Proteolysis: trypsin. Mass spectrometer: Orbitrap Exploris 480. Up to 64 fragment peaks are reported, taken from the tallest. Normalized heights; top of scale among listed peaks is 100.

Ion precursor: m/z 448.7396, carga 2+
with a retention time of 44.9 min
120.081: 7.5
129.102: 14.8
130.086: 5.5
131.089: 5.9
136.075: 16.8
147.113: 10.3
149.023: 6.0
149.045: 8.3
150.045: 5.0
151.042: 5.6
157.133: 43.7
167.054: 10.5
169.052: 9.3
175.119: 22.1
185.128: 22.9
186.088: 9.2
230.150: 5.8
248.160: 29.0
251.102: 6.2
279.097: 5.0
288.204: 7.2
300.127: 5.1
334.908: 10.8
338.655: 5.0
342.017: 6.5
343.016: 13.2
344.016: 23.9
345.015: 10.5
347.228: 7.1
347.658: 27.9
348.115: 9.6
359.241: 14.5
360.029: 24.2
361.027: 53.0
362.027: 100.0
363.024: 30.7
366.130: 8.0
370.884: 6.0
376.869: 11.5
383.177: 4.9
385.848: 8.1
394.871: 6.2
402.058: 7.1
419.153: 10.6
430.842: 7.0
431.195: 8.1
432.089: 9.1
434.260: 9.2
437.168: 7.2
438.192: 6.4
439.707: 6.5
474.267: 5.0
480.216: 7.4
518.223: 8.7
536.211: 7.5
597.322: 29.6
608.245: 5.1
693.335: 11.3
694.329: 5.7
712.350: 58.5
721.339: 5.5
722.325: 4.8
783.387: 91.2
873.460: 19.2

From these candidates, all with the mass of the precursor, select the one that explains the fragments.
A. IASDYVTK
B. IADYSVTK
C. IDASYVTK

Option B. The number of matched b and y ions is 6 for A, 8 for B and 5 for C.

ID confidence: very high
Labelled peaks:
147.11,y1 +K
248.16,y2 +T
347.23,y3 +V
434.26,y4 +S
597.32,y5 +Y
712.35,y6 +D
783.39,y7 +A
185.13,b2 +IA
129.10,y1-H2O
130.09,y1-NH3
230.15,y2-H2O
157.13,a2
366.13,internal DYS
437.17,internal ADYS
136.08,immonium Y